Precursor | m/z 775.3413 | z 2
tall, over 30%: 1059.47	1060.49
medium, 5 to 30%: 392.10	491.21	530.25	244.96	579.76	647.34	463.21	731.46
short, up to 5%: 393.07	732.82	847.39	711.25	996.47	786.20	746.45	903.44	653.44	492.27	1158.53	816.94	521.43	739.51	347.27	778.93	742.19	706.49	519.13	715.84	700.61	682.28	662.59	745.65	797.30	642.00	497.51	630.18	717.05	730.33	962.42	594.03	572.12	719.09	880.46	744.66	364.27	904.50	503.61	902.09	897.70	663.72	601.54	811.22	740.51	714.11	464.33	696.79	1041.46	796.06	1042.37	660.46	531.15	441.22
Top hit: DEFVPDTVQDDNR 0.99
Calculated mass: 1548.6692 Da
Matched intensity: 69%
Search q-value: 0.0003
Observed mass: 1548.668 Da
Order not shown by the fragments: D1-E2, D10-R13
Annotated peaks: 244.96 is b2+ | 392.10 is b3+ | 393.07 is b3+ isotope | 463.21 is a4+ | 491.21 is b4+ | 492.27 is b4+ isotope | 519.13 is y4+ | 530.25 is y9++ | 579.76 is y10++ | 630.18 is y5-NH3+ | 647.34 is y5+ | 653.44 is y11++ | 746.45 is y6+ | 847.39 is y7+ | 903.44 is b8+ | 904.50 is b8+ isotope | 962.42 is y8+ | 1059.47 is y9+ | 1060.49 is y9+ isotope | 1158.53 is y10+

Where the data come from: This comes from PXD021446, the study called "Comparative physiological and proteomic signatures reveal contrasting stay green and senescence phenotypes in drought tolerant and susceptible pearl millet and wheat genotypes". Species in the dataset: Triticum aestivum and [Pennisetum] glaucum subsp. monodii. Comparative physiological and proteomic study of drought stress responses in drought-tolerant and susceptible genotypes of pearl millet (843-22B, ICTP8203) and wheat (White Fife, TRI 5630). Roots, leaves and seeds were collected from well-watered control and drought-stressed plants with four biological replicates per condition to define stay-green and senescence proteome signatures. Experimental condition: extract: total protein, SDS-PAGE pre-fractionated, in-gel tryptic digest. Protease used: trypsin. For these measurements the instrument was LTQ Orbitrap Elite and fragmentation was done by CID. Fragment m/z values are accurate only to about 0.5.